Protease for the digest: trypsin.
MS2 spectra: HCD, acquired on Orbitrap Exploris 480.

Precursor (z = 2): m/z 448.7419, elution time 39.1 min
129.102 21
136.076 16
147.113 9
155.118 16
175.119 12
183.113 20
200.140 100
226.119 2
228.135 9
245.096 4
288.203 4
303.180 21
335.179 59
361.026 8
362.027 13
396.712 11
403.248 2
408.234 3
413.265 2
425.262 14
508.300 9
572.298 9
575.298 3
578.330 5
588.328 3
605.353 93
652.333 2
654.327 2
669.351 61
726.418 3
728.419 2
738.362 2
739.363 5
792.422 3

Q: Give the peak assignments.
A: 175.119 y1 +R, 288.203 y2 +L, 425.262 y3 +H, 572.298 y4 +M[Oxidation], 669.351 y5 +P, 335.179 y5++, 228.135 b2 +NL, 408.234 y3-NH3, 508.300 y4-CH4SO, 605.353 y5-CH4SO, 303.180 y5-CH4SO++, 200.140 a2, 245.096 internal-PM[Oxidation]

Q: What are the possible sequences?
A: NLPM[Oxidation]HLR (0.99)

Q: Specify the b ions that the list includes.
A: b2.

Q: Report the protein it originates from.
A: NFX1-type zinc finger-containing protein 1 (ZNFX1, Q9P2E3), residues 706 to 712.

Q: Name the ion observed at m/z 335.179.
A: The ion at m/z 335.179 is y5++, corresponding to the last 5 residues (PMHLR), charge 2+.